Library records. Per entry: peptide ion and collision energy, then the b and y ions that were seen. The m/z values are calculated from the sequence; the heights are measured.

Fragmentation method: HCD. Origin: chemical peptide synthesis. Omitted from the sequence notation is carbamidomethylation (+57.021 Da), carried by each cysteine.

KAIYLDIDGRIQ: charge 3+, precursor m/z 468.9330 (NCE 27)
1. 200.1394,"1" (b2)
2. 260.1605,"2" (y2)
3. 294.6586,"4" (y5++)
4. 313.2234,"10" (b3)
5. 351.2007,"7" (y6++)
6. 352.7025,"2" (b6++)
7. 416.2616,"1" (y3)
8. 473.2831,"39" (y4)
9. 476.2867,"27" (b4)
10. 573.3193,"3" (b10++)
11. 588.3100,"100" (y5)
12. 701.3940,"13" (y6)
13. 704.3978,"72" (b6)
14. 816.4210,"8" (y7)

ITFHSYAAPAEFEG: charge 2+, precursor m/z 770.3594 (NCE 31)
1. 205.0819,"16" (y2)
2. 215.1390,"97" (b2)
3. 352.1503,"16" (y3)
4. 446.2216,"5" (b8++)
5. 494.7480,"16" (b9++)
6. 499.2664,"12" (b4)
7. 530.2665,"11" (b10++)
8. 586.2984,"17" (b5)
9. 594.7878,"11" (b11++)
10. 649.2828,"27" (y6)
11. 749.3617,"21" (b6)
12. 820.3988,"48" (b7)
13. 891.4359,"100" (b8)
14. 1059.5258,"20" (b10)
15. 1188.5684,"45" (b11)
16. 1335.6368,"9" (b12)

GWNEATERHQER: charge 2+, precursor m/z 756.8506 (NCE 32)
1. 175.1190,"100" (y1)
2. 244.1080,"33" (b2)
3. 358.1510,"14" (b3)
4. 432.2201,"13" (y3)
5. 487.1936,"22" (b4)
6. 513.7574,"73" (y8++)
7. 569.2791,"65" (y4)
8. 578.2787,"24" (y9++)
9. 605.2734,"20" (b10++)
10. 635.3002,"12" (y10++)
11. 669.7947,"30" (b11++)
12. 944.4221,"37" (b8)
13. 1081.4810,"22" (b9)
14. 1338.5822,"62" (b11)

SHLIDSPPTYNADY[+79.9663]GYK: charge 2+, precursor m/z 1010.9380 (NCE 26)
1. 147.1128,"4" (y1)
2. 225.0982,"68" (b2)
3. 338.1823,"93" (b3)
4. 367.1976,"12" (y3)
5. 451.2664,"37" (b4)
6. 566.2933,"56" (b5)
7. 610.2272,"13" (y4)
8. 653.3253,"74" (b6)
9. 684.7791,"5" (y11++)
10. 725.2542,"5" (y5)
11. 750.3781,"5" (b7)
12. 796.2913,"11" (y6)
13. 898.8926,"5" (y15++)
14. 910.3342,"13" (y7)
15. 967.4221,"5" (y16++)
16. 1073.3976,"3" (y8)
17. 1111.5419,"3" (b10)
18. 1271.4980,"25" (y10)
19. 1368.5508,"100" (y11)
20. 1411.6488,"9" (b13)
21. 1455.5828,"44" (y12)
22. 1570.6097,"36" (y13)
23. 1683.6938,"19" (y14)
24. 1796.7778,"15" (y15)

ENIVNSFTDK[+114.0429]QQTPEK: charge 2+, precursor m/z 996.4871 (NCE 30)
1. 147.1128,"7" (y1)
2. 244.0928,"100" (b2)
3. 357.1768,"85" (b3)
4. 373.2082,"73" (y3)
5. 456.2453,"17" (b4)
6. 474.2558,"25" (y4)
7. 570.2882,"4" (b5)
8. 602.3144,"15" (y5)
9. 657.3203,"5" (b6)
10. 711.8466,"8" (y11++)
11. 730.3730,"15" (y6)
12. 759.8628,"5" (b12++)
13. 768.8681,"9" (y12++)
14. 804.3887,"4" (b7)
15. 818.4023,"17" (y13++)
16. 874.9443,"5" (y14++)
17. 972.5109,"20" (y7)
18. 1087.5378,"20" (y8)
19. 1188.5854,"48" (y9)
20. 1335.6539,"29" (y10)
21. 1422.6859,"38" (y11)
22. 1518.7183,"7" (b12)
23. 1536.7289,"59" (y12)
24. 1635.7972,"20" (y13)

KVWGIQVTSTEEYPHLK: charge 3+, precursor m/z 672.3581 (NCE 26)
1. 147.1128,"95" (y1)
2. 260.1969,"30" (y2)
3. 356.7107,"55" (b6++)
4. 397.2558,"15" (y3)
5. 406.2449,"20" (b7++)
6. 414.2500,"15" (b3)
7. 456.7687,"65" (b8++)
8. 494.3085,"90" (y4)
9. 508.7560,"40" (y8++)
10. 552.2720,"40" (y9++)
11. 584.3555,"70" (b5)
12. 602.7958,"50" (y10++)
13. 615.3299,"20" (b11++)
14. 657.3719,"65" (y5)
15. 712.4141,"80" (b6)
16. 716.3594,"25" (y12++)
17. 786.4145,"85" (y6)
18. 801.4121,"65" (y14++)
19. 811.4825,"80" (b7)
20. 894.4518,"60" (y15++)
21. 912.5302,"40" (b8)
22. 915.4570,"100" (y7)
23. 934.9807,"20" (b16++)
24. 943.9860,"35" (y16++)
25. 1016.5048,"65" (y8)
26. 1103.5367,"95" (y9)
27. 1204.5845,"75" (y10)
28. 1229.6525,"15" (b11)
29. 1303.6528,"15" (y11)
30. 1358.6951,"15" (b12)

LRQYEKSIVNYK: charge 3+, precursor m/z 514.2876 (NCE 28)
1. 147.1128,"38" (y1)
2. 270.1924,"6" (b2)
3. 281.1608,"2" (b4++)
4. 310.1761,"20" (y2)
5. 345.6821,"7" (b5++)
6. 362.2054,"5" (y6++)
7. 398.2510,"10" (b3)
8. 409.7296,"13" (b6++)
9. 424.2191,"19" (y3)
10. 426.2529,"20" (y7++)
11. 453.2456,"36" (b7++)
12. 490.7742,"2" (y8++)
13. 509.7876,"17" (b8++)
14. 523.2875,"57" (y4)
15. 559.3218,"6" (b9++)
16. 561.3143,"27" (b4)
17. 616.3433,"13" (b10++)
18. 636.3715,"32" (y5)
19. 690.3569,"100" (b5)
20. 697.8750,"13" (b11++)
21. 723.4036,"79" (y6)
22. 818.4519,"21" (b6)
23. 851.4985,"12" (y7)
24. 905.4839,"2" (b7)

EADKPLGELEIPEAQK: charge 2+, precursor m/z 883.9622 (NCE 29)
1. 147.1128,"8" (y1)
2. 201.0870,"1" (b2)
3. 275.1714,"8" (y2)
4. 316.1139,"7" (b3)
5. 346.2085,"16" (y3)
6. 444.2089,"8" (b4)
7. 475.2511,"4" (y4)
8. 541.2617,"3" (b5)
9. 572.3038,"100" (y5)
10. 654.3457,"5" (b6)
11. 662.3614,"8" (y12++)
12. 685.3879,"15" (y6)
13. 711.3672,"3" (b7)
14. 726.4089,"17" (y13++)
15. 783.9223,"5" (y14++)
16. 814.4305,"8" (y7)
17. 819.4409,"4" (y15++)
18. 840.4098,"5" (b8)
19. 927.5146,"9" (y8)
20. 953.4938,"4" (b9)
21. 1056.5571,"4" (y9)
22. 1082.5364,"11" (b10)
23. 1113.5786,"17" (y10)
24. 1195.6205,"25" (b11)
25. 1226.6627,"7" (y11)
26. 1323.7155,"67" (y12)
27. 1421.7158,"3" (b13)
28. 1492.7529,"3" (b14)
29. 1620.8115,"1" (b15)

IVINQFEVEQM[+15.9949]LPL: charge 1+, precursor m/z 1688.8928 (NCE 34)
1. 213.1598,"88" (b2)
2. 229.1547,"55" (y2)
3. 326.2438,"34" (b3)
4. 440.2867,"49" (b4)
5. 489.2741,"32" (y4)
6. 568.3453,"83" (b5)
7. 715.4138,"68" (b6)
8. 844.4564,"100" (b7)
9. 943.5247,"63" (b8)
10. 1072.5674,"45" (b9)
11. 1200.6259,"29" (b10)
12. 1347.6613,"26" (b11)

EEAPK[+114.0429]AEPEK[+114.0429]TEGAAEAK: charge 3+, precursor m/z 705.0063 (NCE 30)
1. 147.1128,"5" (y1)
2. 218.1499,"21" (y2)
3. 259.0925,"38" (b2)
4. 330.1296,"5" (b3)
5. 509.7618,"19" (y9++)
6. 546.2882,"29" (y6)
7. 622.8095,"100" (y11++)
8. 675.3308,"28" (y7)
9. 722.8494,"5" (y13++)
10. 776.3785,"51" (y8)
11. 843.9183,"11" (y14++)
12. 869.4000,"8" (b7)
13. 892.4447,"94" (y15++)
14. 927.9633,"39" (y16++)
15. 1018.5164,"11" (y9)
16. 1244.6117,"15" (y11)

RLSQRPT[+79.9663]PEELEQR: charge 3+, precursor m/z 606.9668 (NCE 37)
1. 175.1190,"29" (y1)
2. 303.1775,"35" (y2)
3. 321.1957,"25" (b5++)
4. 357.2245,"4" (b3)
5. 369.7221,"6" (b6++)
6. 432.2201,"4" (y3)
7. 450.7247,"4" (y7++)
8. 485.2831,"9" (b4)
9. 545.3042,"11" (y4)
10. 641.3842,"5" (b5)
11. 674.3468,"16" (y5)
12. 803.3893,"9" (y6)
13. 900.4421,"100" (y7)

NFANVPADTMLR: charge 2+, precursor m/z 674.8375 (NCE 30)
1. 175.1190,"3" (y1)
2. 262.1186,"21" (b2)
3. 333.1557,"19" (b3)
4. 402.2076,"3" (y7++)
5. 447.1987,"13" (b4)
6. 520.2912,"9" (y4)
7. 546.2671,"14" (b5)
8. 635.3181,"2" (y5)
9. 706.3552,"4" (y6)
10. 803.4080,"100" (y7)
11. 902.4764,"10" (y8)
12. 1016.5193,"22" (y9)
13. 1087.5564,"22" (y10)

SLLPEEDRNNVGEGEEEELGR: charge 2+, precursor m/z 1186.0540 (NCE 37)
1. 175.1190,"43" (y1)
2. 201.1234,"74" (b2)
3. 232.1404,"17" (y2)
4. 314.2074,"9" (b3)
5. 345.2245,"48" (y3)
6. 474.2671,"35" (y4)
7. 603.3097,"30" (y5)
8. 732.3522,"30" (y6)
9. 794.3715,"100" (y14++)
10. 851.8850,"26" (y15++)
11. 861.3948,"4" (y7)
12. 916.4063,"22" (y16++)
13. 918.4163,"52" (y8)
14. 940.4734,"9" (b8)
15. 1029.4540,"26" (y18++)
16. 1047.4589,"9" (y9)
17. 1085.9960,"9" (y19++)
18. 1104.4803,"48" (y10)
19. 1168.5593,"13" (b10)
20. 1203.5488,"17" (y11)
21. 1267.6277,"9" (b11)
22. 1317.5917,"13" (y12)
23. 1431.6346,"17" (y13)
24. 1453.6918,"17" (b13)
25. 1639.7559,"4" (b15)
26. 1768.7985,"4" (b16)